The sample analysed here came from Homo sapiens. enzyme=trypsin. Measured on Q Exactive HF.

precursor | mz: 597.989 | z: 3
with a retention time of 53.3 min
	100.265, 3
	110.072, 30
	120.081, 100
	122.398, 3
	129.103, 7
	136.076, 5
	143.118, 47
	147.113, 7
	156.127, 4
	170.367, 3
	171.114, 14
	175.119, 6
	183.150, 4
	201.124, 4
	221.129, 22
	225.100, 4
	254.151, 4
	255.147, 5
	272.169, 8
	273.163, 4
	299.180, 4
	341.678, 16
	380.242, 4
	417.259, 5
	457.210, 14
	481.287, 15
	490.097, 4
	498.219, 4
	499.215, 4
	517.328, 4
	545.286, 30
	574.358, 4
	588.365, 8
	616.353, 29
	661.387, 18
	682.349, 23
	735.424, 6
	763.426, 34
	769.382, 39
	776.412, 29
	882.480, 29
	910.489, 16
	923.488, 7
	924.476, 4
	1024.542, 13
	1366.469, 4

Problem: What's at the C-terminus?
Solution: Arginine, R.

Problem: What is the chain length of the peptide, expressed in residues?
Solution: It contains 14 residues.

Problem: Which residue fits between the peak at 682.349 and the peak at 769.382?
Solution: The two peaks differ by 87.033; this matches serine (S), residue mass 87.032.

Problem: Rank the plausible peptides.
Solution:
1. RFLQAFFISHC(cam)LPR 0.99

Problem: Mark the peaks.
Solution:
mz,ion
175.12,y(1)
272.17,y(2)
545.29,y(4)
682.35,y(5)
341.68,y(5)^2
769.38,y(6)
417.26,b(3)
273.16,b(4)^2
616.35,b(5)
763.43,b(6)
910.49,b(7)
255.15,y(2)-NH3
588.37,a(5)
201.12,int IS
225.10,int SH
110.07,imm. H
120.08,imm. F

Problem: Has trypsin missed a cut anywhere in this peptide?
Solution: Missed cleavages: 1; C-terminal to R1.

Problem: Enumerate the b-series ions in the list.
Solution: b3, b4, b5, b6 and b7.